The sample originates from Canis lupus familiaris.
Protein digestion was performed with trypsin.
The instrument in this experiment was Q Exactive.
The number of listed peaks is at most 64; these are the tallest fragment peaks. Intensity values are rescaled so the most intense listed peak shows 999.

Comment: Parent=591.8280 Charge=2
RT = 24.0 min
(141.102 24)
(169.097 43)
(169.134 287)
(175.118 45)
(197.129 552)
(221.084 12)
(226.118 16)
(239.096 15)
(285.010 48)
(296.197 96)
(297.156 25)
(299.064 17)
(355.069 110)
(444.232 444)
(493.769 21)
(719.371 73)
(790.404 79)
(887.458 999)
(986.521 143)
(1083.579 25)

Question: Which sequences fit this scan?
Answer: VPVPAQSETVR, 0.99

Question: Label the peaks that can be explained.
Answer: y1 +R at 175.118, y6 at 719.371, y7 +A at 790.404, y8 +P at 887.458, y8 2+ at 444.232, y9 +V at 986.521, y9 2+ at 493.769, y10 +P at 1083.579, b2 +VP at 197.129, b3 +V at 296.197, a2 at 169.134, internal PA-CO at 141.102, internal PA at 169.097, internal PAQ at 297.156